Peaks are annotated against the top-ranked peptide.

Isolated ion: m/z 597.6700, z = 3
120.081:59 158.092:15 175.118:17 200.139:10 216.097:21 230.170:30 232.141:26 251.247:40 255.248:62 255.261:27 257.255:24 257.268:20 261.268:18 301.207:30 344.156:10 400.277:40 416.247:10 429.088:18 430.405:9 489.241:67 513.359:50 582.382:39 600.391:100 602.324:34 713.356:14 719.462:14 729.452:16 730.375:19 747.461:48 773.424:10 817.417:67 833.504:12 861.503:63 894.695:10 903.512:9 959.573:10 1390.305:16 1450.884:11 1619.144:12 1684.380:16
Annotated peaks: 175.118 y1 +R, 232.141 y2 +G, 489.241 y5 +GAE, 602.324 y6 +L, 817.417 y8 +SQ, 301.207 b1 +[TMT6plex]-A, 400.277 b2 +V, 513.359 b3 +L, 600.391 b4 +S, 747.461 b5 +F, 861.503 b6 +N, 158.092 y1-NH3, 344.156 y3-NH3, 713.356 y7-NH3, 582.382 b4-H2O, 729.452 b5-H2O, 719.462 a5, 833.504 a6, 216.097 SQ internal, 120.081 imm. F, 230.170 cleaved tag
Rank 1: [TMT6plex]-AVLSFNISQLGAEGR
Probability: 99%
Next best: n/a
Elemental formula: C76[13C]4H132N21[15N]O24 | Theoretical neutral mass: 1789.9889 Da | Mass error: -0.4 ppm | Bonds covered: 11 of 14 | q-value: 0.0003 | Order taken from the database: S8-Q9, G11-E13

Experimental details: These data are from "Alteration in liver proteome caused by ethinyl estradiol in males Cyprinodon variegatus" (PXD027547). Sample origin: Cyprinodon variegatus. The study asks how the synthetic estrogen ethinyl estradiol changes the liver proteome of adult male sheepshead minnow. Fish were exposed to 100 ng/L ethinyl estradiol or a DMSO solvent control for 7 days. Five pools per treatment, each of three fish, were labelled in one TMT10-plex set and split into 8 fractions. Sample details: run type: fraction series; material: liver; sex: male; TMT mix: 5 ethinyl estradiol 100 ng/L pools and 5 solvent control (DMSO) pools; time: 7 days exposure. The proteins were cleaved with trypsin. MS used: LTQ Orbitrap Elite.